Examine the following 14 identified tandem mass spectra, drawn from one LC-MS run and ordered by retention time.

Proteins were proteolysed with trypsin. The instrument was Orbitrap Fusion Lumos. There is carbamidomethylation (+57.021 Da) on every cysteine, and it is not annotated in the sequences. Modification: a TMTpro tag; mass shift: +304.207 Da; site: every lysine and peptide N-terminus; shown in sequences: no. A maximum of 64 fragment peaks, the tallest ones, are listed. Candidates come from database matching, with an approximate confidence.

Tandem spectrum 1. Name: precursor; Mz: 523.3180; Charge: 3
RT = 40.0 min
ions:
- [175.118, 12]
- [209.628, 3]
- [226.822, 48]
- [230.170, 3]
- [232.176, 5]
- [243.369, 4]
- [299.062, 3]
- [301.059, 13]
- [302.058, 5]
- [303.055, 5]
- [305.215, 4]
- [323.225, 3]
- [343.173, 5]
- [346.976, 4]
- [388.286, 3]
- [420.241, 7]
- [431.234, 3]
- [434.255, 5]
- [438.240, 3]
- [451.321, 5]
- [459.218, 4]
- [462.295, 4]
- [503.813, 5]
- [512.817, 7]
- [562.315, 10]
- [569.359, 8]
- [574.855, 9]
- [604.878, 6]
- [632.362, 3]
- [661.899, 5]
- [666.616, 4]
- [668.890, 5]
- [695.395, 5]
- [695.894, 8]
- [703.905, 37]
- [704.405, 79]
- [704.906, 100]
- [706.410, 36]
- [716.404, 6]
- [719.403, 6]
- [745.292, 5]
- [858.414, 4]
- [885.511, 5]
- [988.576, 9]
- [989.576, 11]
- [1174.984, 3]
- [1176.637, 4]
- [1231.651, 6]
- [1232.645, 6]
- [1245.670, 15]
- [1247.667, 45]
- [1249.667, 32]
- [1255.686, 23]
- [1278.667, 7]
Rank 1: DKATLANAR
Certainty: 0.90
Also possible: -
Fragment assignments:
m/z 175.118: y1
m/z 305.215: intact tag
m/z 343.173: y3-NH3
m/z 420.241: b1
m/z 431.234: y4
m/z 462.295: b3++
m/z 503.813: b4-H2O++
m/z 512.817: b4++
m/z 569.359: b5++
m/z 574.855: y8++
m/z 604.878: b6++
m/z 661.899: b7++
m/z 716.404: y7

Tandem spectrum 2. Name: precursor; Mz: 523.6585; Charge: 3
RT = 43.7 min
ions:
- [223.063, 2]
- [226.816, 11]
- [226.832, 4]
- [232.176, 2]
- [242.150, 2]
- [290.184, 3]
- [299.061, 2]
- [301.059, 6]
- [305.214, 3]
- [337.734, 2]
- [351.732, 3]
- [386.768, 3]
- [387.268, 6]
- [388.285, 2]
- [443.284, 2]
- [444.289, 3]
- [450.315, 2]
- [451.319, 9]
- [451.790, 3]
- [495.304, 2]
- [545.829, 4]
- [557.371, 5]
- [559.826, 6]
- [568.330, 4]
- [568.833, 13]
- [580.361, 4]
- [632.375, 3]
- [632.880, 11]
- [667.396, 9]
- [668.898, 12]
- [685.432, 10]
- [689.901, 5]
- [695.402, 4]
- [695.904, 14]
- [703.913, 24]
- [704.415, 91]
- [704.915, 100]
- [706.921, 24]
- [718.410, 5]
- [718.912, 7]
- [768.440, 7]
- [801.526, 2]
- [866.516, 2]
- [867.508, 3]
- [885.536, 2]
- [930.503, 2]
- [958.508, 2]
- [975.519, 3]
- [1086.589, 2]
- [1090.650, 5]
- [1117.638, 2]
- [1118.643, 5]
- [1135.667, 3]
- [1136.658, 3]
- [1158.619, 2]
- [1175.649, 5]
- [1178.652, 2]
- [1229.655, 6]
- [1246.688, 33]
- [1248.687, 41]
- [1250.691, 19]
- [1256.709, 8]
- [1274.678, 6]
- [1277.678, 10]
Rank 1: RLQVTSEK
Certainty: 0.90
Also possible: -
Fragment assignments:
m/z 305.214: intact tag
m/z 351.732: b3++
m/z 451.319: y1
m/z 451.790: b5++
m/z 495.304: b6++
m/z 545.829: y7-H2O++
m/z 557.371: b2-NH3
m/z 559.826: b7++
m/z 580.361: y2
m/z 667.396: y3
m/z 685.432: b3-NH3
m/z 768.440: y4
m/z 801.526: b4
m/z 867.508: y5
m/z 1090.650: a7
m/z 1118.643: b7

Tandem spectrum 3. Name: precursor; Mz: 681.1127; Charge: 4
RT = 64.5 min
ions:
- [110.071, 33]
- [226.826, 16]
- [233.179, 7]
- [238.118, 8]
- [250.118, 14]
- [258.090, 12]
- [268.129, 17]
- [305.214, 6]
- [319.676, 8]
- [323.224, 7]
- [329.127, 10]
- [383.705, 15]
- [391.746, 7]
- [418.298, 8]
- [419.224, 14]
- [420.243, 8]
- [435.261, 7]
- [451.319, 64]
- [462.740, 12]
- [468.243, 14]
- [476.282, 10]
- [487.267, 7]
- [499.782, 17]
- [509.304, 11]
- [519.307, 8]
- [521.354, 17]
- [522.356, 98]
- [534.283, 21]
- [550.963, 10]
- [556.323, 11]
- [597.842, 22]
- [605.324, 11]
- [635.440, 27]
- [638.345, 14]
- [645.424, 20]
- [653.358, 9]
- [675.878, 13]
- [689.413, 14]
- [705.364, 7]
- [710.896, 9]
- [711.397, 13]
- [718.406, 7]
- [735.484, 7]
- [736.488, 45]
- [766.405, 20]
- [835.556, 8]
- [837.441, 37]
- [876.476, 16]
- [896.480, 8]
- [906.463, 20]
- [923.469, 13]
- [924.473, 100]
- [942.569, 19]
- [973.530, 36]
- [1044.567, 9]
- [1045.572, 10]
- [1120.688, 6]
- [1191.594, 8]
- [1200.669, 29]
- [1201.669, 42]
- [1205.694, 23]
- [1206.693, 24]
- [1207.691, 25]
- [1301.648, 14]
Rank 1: LLNHSELTHAPCAPGTLETLSR
Certainty: 0.99
Also possible: -
Fragment assignments:
m/z 110.071: immonium H
m/z 305.214: intact tag
m/z 329.127: internal APC
m/z 391.746: b4++
m/z 418.298: b1
m/z 435.261: b5++
m/z 476.282: y4
m/z 487.267: y9++
m/z 499.782: b6++
m/z 556.323: b7++
m/z 597.842: b8-H2O++
m/z 605.324: y5
m/z 645.424: b3
m/z 710.896: b10++
m/z 711.397: b10++ 13C
m/z 718.406: y6
m/z 876.476: y8
m/z 973.530: y9
m/z 1044.567: y10
m/z 1045.572: y10 13C
m/z 1301.648: y12
Further peaks fit a co-eluting peptide: GFEQASPSTVTLAK, 3+, precursor 682.06. Ions: y1 451.319, b2 509.304, y2 522.356, y3 635.440, b3 638.345, y4 736.488, b4 766.405, y5 835.556, b5 837.441, b6 924.473, y8 1120.688

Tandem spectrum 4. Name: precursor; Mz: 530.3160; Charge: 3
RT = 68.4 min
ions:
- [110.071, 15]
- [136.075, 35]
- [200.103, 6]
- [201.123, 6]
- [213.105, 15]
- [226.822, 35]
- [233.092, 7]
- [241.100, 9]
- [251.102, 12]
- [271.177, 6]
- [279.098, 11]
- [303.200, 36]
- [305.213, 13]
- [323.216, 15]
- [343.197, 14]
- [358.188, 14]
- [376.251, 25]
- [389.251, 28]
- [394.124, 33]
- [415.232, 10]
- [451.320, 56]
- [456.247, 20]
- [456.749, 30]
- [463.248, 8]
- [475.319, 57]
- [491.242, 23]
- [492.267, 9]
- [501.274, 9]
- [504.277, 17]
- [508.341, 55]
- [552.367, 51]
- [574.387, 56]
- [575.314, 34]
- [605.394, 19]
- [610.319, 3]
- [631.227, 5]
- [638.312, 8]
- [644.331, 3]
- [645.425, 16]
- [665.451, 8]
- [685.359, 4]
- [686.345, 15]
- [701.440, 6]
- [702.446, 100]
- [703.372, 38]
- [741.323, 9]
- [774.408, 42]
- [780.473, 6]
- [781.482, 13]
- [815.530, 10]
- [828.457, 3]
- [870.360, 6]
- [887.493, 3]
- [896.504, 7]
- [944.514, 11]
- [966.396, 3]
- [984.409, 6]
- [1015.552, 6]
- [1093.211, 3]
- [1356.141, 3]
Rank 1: AVVAGLAQADTLR
Certainty: 0.99
Also possible: -
Fragment assignments:
m/z 200.103: internal AQ
m/z 271.177: y2-NH3
m/z 305.213: intact tag
m/z 376.251: b1
m/z 389.251: y3
m/z 475.319: b2
m/z 504.277: y4
m/z 574.387: b3
m/z 575.314: y5
m/z 645.425: b4
m/z 685.359: y6-H2O
m/z 686.345: y6-NH3
m/z 702.446: b5
m/z 703.372: y6
m/z 774.408: y7
m/z 815.530: b6
m/z 887.493: y8
m/z 944.514: y9
m/z 1015.552: y10

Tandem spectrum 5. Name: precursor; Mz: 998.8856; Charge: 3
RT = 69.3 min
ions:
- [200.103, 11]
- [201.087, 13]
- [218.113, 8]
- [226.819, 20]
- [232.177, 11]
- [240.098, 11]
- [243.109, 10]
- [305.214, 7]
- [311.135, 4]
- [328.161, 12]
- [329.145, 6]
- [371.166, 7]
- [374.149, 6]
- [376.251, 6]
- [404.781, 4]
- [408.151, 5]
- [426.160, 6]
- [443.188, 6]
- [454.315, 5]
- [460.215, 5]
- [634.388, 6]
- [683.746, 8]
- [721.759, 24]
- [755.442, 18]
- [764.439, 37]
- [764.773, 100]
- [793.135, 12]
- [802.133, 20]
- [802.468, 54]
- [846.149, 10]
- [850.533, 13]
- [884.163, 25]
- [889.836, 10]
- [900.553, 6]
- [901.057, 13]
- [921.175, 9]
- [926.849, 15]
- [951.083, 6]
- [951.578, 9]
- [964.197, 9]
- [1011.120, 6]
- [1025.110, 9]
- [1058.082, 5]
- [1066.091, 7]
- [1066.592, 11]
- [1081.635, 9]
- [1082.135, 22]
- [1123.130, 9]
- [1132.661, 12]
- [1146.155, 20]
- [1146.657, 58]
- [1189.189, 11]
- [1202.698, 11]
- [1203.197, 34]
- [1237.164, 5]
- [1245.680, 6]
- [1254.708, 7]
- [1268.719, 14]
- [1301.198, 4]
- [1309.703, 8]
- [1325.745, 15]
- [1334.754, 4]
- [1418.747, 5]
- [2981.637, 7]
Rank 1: AKVTEKETTFNELMNQQA
Certainty: 0.90
Also possible: -
Fragment assignments:
m/z 200.103: y2-H2O
m/z 201.087: y2-NH3
m/z 218.113: y2
m/z 305.214: intact tag
m/z 328.161: y3-H2O
m/z 329.145: y3-NH3
m/z 376.251: b1
m/z 404.781: b2++
m/z 443.188: y4-NH3
m/z 454.315: b3++
m/z 460.215: y4
m/z 900.553: b8++
m/z 951.083: b9++
m/z 951.578: b9++ 13C
m/z 1081.635: b11++
m/z 1082.135: b11++ 13C
m/z 1146.155: b12++
m/z 1202.698: b13++
m/z 1301.198: y17-H2O++

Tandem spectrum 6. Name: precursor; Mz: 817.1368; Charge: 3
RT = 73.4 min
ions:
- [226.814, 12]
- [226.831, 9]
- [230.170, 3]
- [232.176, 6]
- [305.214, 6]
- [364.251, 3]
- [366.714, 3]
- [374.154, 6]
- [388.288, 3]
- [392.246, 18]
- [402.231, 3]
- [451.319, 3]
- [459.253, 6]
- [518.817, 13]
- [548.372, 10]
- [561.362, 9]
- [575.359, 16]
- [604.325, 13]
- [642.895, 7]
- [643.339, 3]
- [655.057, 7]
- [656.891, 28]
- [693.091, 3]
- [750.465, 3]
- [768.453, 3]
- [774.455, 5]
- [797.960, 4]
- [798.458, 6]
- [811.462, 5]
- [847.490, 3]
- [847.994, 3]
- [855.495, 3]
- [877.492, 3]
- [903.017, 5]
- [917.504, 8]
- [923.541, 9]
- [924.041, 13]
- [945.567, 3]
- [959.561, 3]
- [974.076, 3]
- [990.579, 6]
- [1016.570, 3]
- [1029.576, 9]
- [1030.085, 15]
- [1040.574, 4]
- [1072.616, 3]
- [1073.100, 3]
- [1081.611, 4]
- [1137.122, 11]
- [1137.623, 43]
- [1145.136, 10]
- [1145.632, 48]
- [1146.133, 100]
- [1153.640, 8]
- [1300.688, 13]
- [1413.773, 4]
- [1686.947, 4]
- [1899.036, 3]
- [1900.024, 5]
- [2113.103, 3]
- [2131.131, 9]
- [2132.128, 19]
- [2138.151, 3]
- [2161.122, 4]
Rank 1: SPDKIYPGQVLRIPEE
Certainty: 0.99
Also possible: -
Fragment assignments:
m/z 305.214: intact tag
m/z 364.251: a1
m/z 374.154: y3
m/z 392.246: b1
m/z 518.817: b4++
m/z 575.359: b5++
m/z 604.325: b3
m/z 643.339: y5
m/z 656.891: b6++
m/z 797.960: b9++
m/z 798.458: b9++ 13C
m/z 811.462: prec-NH3+++
m/z 847.490: b10++
m/z 847.994: b10++ 13C
m/z 855.495: y7
m/z 923.541: y13++
m/z 924.041: y13++ 13C
m/z 1029.576: y15++
m/z 1030.085: y15++ 13C
m/z 1040.574: y9
m/z 1137.623: y10
m/z 1300.688: y11
m/z 1413.773: y12

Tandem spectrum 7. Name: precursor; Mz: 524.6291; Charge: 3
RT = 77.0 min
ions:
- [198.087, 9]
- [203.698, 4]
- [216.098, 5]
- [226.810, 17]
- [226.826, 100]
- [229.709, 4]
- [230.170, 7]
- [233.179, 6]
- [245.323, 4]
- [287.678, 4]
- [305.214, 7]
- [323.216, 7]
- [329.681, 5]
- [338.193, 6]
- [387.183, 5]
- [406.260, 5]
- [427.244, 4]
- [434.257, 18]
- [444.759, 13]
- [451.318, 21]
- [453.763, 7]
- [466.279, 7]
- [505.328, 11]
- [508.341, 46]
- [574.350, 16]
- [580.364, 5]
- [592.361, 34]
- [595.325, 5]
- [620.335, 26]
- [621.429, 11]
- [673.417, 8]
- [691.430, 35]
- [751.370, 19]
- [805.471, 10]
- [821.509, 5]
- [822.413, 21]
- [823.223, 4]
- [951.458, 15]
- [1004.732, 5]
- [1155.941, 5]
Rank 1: EWMAELGK
Certainty: 0.99
Also possible: -
Fragment assignments:
m/z 305.214: intact tag
m/z 406.260: a1
m/z 434.257: b1
m/z 451.318: y1
m/z 508.341: y2
m/z 620.335: b2
m/z 621.429: y3
m/z 751.370: b3
m/z 821.509: y5
m/z 822.413: b4
m/z 951.458: b5

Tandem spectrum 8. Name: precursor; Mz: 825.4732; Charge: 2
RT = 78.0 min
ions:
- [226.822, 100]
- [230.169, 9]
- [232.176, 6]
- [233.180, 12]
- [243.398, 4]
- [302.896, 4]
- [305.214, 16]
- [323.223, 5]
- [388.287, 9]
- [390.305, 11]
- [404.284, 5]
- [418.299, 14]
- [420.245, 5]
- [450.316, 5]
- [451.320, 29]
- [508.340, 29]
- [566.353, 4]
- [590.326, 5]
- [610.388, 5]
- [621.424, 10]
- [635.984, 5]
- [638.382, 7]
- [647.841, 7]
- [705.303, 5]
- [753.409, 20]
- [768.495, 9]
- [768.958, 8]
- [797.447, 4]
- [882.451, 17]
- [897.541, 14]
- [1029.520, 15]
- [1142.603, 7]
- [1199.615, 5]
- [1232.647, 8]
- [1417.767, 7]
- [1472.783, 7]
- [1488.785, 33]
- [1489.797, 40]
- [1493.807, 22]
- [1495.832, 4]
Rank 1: LGYDEFLGK
Certainty: 0.99
Also possible: -
Fragment assignments:
m/z 305.214: intact tag
m/z 390.305: a1
m/z 418.299: b1
m/z 451.320: y1
m/z 508.340: y2
m/z 610.388: a3
m/z 621.424: y3
m/z 638.382: b3
m/z 753.409: b4
m/z 768.495: y4
m/z 882.451: b5
m/z 897.541: y5
m/z 1029.520: b6
m/z 1142.603: b7
m/z 1199.615: b8
m/z 1232.647: y8

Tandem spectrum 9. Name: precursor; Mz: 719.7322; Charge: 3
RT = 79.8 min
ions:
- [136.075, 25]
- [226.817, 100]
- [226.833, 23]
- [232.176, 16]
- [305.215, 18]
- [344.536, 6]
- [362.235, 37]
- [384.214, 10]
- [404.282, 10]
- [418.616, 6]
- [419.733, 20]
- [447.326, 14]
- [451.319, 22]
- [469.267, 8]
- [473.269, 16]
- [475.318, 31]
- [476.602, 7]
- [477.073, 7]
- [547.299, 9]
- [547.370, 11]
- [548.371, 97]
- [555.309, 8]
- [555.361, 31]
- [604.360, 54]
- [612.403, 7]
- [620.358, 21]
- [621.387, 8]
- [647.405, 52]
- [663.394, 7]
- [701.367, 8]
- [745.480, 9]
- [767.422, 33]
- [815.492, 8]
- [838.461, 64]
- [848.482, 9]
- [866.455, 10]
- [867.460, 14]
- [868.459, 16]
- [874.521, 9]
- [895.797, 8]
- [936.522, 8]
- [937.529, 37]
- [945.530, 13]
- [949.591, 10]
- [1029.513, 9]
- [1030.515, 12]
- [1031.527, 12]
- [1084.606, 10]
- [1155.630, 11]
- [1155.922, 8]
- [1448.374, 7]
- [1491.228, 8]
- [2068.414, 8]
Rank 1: SVEFAVFAGPANDPK
Certainty: 0.98
Also possible: -
Fragment assignments:
m/z 305.215: intact tag
m/z 451.319: y1
m/z 473.269: y6++
m/z 548.371: y2
m/z 620.358: b3
m/z 663.394: y3
m/z 767.422: b4
m/z 838.461: b5
m/z 848.482: y5
m/z 937.529: b6
m/z 945.530: y6
m/z 1084.606: b7
m/z 1155.630: b8

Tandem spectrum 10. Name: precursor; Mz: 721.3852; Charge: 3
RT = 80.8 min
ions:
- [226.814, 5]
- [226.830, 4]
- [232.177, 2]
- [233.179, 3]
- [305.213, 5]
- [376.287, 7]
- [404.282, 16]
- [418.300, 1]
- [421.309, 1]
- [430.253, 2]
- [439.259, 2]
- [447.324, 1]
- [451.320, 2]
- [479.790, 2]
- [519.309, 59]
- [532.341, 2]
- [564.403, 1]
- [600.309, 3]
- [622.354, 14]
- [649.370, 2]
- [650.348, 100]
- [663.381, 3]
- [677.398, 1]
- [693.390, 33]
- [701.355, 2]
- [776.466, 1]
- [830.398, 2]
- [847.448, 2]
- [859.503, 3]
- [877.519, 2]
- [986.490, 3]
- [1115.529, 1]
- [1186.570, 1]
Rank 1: LNMLTVAEGVETPEQAR
Certainty: 0.90
Also possible: -
Fragment assignments:
m/z 305.213: intact tag
m/z 418.300: b1
m/z 532.341: b2
m/z 600.309: y5
m/z 663.381: b3
m/z 701.355: y6
m/z 776.466: b4
m/z 830.398: y7
m/z 859.503: b5-H2O
m/z 877.519: b5
m/z 986.490: y9
m/z 1115.529: y10
m/z 1186.570: y11

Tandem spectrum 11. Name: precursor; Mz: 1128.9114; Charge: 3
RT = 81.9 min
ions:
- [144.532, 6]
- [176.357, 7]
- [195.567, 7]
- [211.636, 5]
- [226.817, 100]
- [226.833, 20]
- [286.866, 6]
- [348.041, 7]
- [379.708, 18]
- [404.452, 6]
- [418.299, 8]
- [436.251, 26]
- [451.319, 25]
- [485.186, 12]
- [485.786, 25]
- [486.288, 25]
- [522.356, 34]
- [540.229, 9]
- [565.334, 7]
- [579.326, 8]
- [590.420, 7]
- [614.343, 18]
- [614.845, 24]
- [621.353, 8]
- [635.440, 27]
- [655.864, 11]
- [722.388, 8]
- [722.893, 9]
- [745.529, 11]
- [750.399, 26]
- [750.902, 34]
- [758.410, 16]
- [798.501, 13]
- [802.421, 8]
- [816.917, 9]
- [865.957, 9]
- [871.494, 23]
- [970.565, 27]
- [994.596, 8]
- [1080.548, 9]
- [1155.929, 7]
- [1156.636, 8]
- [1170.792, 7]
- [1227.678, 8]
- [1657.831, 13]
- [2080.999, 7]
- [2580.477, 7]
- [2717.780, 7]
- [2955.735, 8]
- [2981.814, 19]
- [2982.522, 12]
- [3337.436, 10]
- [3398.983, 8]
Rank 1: NTTHLVWATGGGMVPEEEMNQYLAK
Certainty: 0.90
Also possible: -
Fragment assignments:
m/z 379.708: b4++
m/z 436.251: b5++
m/z 451.319: y1
m/z 485.186: internal PEEE
m/z 485.786: b6++
m/z 486.288: b6++ 13C
m/z 522.356: y2
m/z 614.343: b8++
m/z 614.845: b8++ 13C
m/z 621.353: b3
m/z 635.440: y3
m/z 655.864: b9-H2O++
m/z 750.399: b12++
m/z 750.902: b12++ 13C
m/z 758.410: b4
m/z 798.501: y4
m/z 871.494: b5
m/z 970.565: b6
m/z 1156.636: b7
m/z 1227.678: b8

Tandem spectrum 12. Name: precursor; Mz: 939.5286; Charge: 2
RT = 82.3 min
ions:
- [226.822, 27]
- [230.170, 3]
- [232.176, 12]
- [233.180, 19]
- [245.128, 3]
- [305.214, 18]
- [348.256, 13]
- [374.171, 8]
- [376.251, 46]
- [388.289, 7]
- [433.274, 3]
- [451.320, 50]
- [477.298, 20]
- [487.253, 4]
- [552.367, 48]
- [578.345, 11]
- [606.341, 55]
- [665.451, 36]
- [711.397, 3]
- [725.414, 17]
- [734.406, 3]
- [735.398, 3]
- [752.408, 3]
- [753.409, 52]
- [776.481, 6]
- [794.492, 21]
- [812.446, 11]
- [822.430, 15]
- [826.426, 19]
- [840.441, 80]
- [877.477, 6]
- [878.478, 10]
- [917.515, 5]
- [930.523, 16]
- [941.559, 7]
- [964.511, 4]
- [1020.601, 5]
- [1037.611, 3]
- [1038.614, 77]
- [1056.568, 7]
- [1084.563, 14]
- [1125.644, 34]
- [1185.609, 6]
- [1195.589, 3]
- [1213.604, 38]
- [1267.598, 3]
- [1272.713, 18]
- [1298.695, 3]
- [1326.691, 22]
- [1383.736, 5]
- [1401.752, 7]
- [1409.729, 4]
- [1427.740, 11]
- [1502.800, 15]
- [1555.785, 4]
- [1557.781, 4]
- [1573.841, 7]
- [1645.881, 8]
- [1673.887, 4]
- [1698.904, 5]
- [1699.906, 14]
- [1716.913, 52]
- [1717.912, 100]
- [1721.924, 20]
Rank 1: ATEFSPFELTK
Certainty: 0.99
Also possible: -
Fragment assignments:
m/z 245.128: internal PF
m/z 305.214: intact tag
m/z 348.256: a1
m/z 374.171: internal PFE
m/z 376.251: b1
m/z 451.320: y1
m/z 477.298: b2
m/z 487.253: internal PFEL
m/z 552.367: y2
m/z 578.345: a3
m/z 606.341: b3
m/z 665.451: y3
m/z 725.414: a4
m/z 735.398: b4-H2O
m/z 753.409: b4
m/z 776.481: y4-H2O
m/z 794.492: y4
m/z 812.446: a5
m/z 822.430: b5-H2O
m/z 840.441: b5
m/z 930.523: prec-H2O++
m/z 941.559: y5
m/z 1020.601: y6-H2O
m/z 1038.614: y6
m/z 1056.568: a7
m/z 1084.563: b7
m/z 1125.644: y7
m/z 1185.609: a8
m/z 1195.589: b8-H2O
m/z 1213.604: b8
m/z 1272.713: y8
m/z 1298.695: a9
m/z 1326.691: b9
m/z 1383.736: y9-H2O
m/z 1401.752: y9
m/z 1409.729: b10-H2O
m/z 1427.740: b10
m/z 1502.800: y10

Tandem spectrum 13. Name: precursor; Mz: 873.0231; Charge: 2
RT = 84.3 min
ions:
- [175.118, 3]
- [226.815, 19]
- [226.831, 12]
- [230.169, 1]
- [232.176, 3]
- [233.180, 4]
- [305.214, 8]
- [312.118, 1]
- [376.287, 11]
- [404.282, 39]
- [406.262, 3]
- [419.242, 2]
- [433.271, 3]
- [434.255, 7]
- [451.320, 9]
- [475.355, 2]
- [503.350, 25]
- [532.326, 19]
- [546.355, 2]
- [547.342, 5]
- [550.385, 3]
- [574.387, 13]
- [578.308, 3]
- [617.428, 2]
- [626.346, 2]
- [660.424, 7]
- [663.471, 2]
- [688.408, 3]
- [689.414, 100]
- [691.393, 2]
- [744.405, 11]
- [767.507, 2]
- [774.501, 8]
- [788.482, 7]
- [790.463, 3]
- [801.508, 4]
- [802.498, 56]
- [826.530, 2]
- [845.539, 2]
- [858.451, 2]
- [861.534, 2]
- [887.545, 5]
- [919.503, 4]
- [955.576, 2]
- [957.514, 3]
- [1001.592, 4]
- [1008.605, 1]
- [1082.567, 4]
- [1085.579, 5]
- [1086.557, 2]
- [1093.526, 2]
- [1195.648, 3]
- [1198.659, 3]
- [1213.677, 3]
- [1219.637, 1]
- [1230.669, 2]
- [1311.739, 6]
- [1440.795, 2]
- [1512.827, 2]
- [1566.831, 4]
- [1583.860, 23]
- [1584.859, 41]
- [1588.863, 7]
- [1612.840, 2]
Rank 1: TGDIVEYLVK
Certainty: 0.90
Also possible: -
Fragment assignments:
m/z 305.214: intact tag
m/z 406.262: b1
m/z 451.320: y1
m/z 550.385: y2
m/z 578.308: b3
m/z 663.471: y3
m/z 691.393: b4
m/z 790.463: b5
m/z 826.530: y4
m/z 919.503: b6
m/z 955.576: y5
m/z 1082.567: b7
m/z 1195.648: b8

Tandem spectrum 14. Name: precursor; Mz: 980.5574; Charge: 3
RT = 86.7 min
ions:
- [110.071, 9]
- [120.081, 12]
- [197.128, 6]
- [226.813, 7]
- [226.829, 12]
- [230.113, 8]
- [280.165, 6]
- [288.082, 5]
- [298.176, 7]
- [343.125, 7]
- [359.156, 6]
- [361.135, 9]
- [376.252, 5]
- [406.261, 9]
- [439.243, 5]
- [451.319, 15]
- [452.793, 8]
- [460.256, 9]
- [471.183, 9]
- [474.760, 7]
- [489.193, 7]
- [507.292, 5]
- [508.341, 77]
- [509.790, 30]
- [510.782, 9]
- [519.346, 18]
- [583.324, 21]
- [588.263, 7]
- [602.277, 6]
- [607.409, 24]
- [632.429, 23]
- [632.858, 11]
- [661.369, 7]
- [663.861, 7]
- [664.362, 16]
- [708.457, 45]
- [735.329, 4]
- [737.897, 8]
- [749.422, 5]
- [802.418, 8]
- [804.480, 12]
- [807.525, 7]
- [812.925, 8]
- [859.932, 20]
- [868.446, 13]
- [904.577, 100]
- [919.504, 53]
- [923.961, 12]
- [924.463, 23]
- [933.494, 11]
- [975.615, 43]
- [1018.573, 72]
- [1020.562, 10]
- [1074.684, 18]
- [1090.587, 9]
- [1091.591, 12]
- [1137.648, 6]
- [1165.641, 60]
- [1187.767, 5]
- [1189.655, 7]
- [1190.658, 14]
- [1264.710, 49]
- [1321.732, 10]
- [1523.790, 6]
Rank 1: TIIGDDVFVGSDTQLVAPVTVGK
Certainty: 0.99
Also possible: -
Fragment assignments:
m/z 120.081: immonium F
m/z 197.128: internal PV
m/z 230.113: internal TQ
m/z 280.165: internal PVT-H2O
m/z 288.082: internal GDD
m/z 298.176: internal PVT
m/z 359.156: internal VGSD
m/z 361.135: internal GSDT
m/z 406.261: b1
m/z 451.319: y1
m/z 452.793: y6++
m/z 508.341: y2
m/z 519.346: b2
m/z 607.409: y3
m/z 632.429: b3
m/z 708.457: y4
m/z 804.480: b5
m/z 807.525: y5
m/z 904.577: y6
m/z 919.504: b6
m/z 975.615: y7
m/z 1018.573: b7
m/z 1074.684: y8
m/z 1137.648: a8
m/z 1165.641: b8
m/z 1187.767: y9
m/z 1264.710: b9
m/z 1321.732: b10
m/z 1523.790: b12